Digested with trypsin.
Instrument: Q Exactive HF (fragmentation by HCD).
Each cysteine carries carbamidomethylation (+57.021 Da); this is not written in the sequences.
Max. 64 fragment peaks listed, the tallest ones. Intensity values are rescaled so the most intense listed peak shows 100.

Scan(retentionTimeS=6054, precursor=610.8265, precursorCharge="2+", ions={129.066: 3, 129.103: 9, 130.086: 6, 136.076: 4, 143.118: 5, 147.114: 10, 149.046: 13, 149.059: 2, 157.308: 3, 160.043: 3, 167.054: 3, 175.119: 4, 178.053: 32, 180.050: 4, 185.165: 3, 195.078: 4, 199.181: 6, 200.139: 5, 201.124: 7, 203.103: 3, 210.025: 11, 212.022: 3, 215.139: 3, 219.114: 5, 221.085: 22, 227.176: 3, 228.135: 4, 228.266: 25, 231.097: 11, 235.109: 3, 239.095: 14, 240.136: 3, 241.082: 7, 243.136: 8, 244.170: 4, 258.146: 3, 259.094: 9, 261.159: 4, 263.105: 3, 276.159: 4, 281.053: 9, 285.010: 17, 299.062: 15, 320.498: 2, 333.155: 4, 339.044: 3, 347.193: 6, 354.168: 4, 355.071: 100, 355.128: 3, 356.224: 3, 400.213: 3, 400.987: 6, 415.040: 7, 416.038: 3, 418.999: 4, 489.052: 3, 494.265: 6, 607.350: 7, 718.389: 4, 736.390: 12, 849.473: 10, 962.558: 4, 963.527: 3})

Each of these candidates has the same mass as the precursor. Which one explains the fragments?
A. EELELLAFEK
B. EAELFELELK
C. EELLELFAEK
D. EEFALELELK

Candidate C, EELLELFAEK. Tally of matched b and y ions: 7 for A, 1 for B, 9 for C and 3 for D.

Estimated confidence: 0.99
Ion assignments: y1 = 147.11; y2 = 276.16; y3 = 347.19; y4 = 494.27; y5 = 607.35; y6 = 736.39; y7 = 849.47; y8 = 962.56; b2 = 259.09; y1-18 = 129.10; y1-17 = 130.09; y2-18 = 258.15; y6-18 = 718.39; b2-18 = 241.08; b3-18 = 354.17; a2 = 231.10